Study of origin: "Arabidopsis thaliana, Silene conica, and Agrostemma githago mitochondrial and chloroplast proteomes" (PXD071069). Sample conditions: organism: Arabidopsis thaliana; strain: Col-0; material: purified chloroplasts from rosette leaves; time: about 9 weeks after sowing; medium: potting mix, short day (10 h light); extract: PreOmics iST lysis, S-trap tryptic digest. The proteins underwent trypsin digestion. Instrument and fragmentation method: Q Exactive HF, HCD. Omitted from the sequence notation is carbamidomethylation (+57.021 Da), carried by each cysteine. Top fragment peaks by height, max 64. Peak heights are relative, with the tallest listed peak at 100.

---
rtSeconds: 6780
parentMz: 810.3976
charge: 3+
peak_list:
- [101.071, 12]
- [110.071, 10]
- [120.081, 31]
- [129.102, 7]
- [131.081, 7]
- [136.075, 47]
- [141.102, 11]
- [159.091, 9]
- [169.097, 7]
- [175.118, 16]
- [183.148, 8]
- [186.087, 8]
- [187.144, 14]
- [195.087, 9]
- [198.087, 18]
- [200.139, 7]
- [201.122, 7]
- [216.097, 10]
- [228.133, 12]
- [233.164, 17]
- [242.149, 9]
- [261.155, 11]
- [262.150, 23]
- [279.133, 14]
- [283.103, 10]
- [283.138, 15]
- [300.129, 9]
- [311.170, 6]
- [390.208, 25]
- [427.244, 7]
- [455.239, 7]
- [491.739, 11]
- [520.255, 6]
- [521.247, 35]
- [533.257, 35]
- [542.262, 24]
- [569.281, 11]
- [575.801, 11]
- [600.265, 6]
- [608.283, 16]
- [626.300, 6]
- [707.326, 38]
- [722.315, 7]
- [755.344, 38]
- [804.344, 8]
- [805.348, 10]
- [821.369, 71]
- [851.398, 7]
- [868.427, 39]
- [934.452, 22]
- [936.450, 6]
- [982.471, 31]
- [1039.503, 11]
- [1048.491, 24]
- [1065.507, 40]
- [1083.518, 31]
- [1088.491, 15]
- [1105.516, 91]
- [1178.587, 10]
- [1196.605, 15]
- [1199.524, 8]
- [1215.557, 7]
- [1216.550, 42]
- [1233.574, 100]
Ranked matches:
- FLGHNGEINTIQGNLNWMQSR (0.99)
Formula: C105H161N33O32S | Calculated monoisotopic mass: 2428.1706 Da | Bonds covered: 18 of 20 | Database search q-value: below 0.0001 | Observed mass: 2428.171 Da | Order not shown by the fragments: F1-L2, G3-H4
Ions assigned: 1233.574 = y10, 1105.516 = y9, 821.369 = y6, 1216.550 = y10-NH3, 1065.507 = b10-H2O, 868.427 = b8, 755.344 = b7, 707.326 = y5, 533.257 = b10-H2O^2, 521.247 = y4, 120.081 = imm. F, 982.471 = b9, 1083.518 = b10, 390.208 = y3, 542.262 = b10^2, 1048.491 = y8, 262.150 = y2, 934.452 = y7, 198.087 = NT-H2O internal, 233.164 = a2, 175.118 = y1, 1088.491 = y9-NH3, 1196.605 = b11, 101.071 = imm. Q, 228.133 = IN internal, 491.739 = b9^2, 569.281 = b5, 261.155 = b2, 216.097 = NT internal, 1178.587 = b11-H2O, 110.071 = imm. H, 195.087 = GH internal, 242.149 = IQ internal, 300.129 = QGN internal, 159.091 = imm. W, 804.344 = y6-NH3, 186.087 = QG internal, 427.244 = a4, 200.139 = IN-CO internal, 1215.557 = y10-H2O, 455.239 = b4, 851.398 = b8-NH3, 626.300 = b6